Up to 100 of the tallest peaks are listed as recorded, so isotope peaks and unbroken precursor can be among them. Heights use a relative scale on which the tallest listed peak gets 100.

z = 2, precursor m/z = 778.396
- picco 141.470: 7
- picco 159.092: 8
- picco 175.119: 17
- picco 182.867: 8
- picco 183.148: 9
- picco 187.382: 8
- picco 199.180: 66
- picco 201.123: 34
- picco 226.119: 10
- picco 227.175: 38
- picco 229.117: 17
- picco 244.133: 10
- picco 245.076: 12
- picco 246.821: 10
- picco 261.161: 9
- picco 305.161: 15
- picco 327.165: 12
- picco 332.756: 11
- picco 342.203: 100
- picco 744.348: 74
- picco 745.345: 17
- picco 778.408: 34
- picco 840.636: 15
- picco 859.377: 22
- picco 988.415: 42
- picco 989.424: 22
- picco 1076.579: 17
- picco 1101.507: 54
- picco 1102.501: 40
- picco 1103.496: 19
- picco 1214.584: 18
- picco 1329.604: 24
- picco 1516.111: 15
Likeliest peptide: LLDILEDYC(+57.02)VFR
ID confidence: almost certain
Mods: carbamidomethylation on C9 | Molecular formula: C71H110N16O21S | Theoretical neutral mass: 1554.7752 Da | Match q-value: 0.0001 | Source protein: ISWI chromatin-remodeling complex ATPase ISW2 (MMYC01_207540, A0A175VYX0) | Observed mass: 1554.777 Da
Peak identities: 175.119 -> y1+; 744.348 -> y5+; 859.377 -> y6+; 988.415 -> y7+; 1101.507 -> y8+; 1214.584 -> y9+; 1329.604 -> y10+; 227.175 -> b2+; 342.203 -> b3+; 305.161 -> y2-NH3+; 199.180 -> a2+; 201.123 -> int LD-CO; 229.117 -> int LD; 245.076 -> int ED; 745.345 -> y5+ iso1; 989.424 -> y7+ iso1; 1102.501 -> y8+ iso1; 1103.496 -> y8+ iso2

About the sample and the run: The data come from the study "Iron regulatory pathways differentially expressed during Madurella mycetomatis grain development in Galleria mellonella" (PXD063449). Species sampled: Madurella mycetomatis. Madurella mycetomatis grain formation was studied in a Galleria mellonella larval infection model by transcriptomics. Sample details: strain: MM55; material: mycelia; treatment: iron limitation; time: 7 days; medium: iron-deplete yeast nitrogen base with glucose and glutamine, pH 6.5; extract: SDS lysate, FASP tryptic digest. Digestion of the proteins employed trypsin. The mass spectrometer used was Q Exactive, with HCD as the fragmentation method.